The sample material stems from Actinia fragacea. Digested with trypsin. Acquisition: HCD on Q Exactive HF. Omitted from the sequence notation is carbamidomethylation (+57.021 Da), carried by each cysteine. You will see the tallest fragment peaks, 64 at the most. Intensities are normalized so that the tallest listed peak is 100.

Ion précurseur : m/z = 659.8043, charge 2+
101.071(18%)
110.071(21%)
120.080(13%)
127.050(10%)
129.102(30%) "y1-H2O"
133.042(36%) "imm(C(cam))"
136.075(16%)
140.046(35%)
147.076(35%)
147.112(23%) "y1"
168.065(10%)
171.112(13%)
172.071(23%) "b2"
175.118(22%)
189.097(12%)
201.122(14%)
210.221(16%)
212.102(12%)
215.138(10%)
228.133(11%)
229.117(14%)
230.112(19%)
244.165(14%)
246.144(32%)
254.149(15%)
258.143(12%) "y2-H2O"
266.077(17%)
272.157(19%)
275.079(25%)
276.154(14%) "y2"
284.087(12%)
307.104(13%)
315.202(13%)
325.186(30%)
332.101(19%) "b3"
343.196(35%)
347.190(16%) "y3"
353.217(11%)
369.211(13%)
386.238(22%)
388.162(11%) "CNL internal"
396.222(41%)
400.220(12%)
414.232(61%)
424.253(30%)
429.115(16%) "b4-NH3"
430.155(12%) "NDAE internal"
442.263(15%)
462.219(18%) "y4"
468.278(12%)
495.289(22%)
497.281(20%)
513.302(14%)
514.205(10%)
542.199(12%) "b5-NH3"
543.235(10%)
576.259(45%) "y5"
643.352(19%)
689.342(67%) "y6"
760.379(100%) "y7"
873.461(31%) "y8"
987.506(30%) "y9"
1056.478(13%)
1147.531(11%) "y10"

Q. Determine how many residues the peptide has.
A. 12 amino acid residues.

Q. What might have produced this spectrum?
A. GNCNLALNDAEK
Probability: 0.99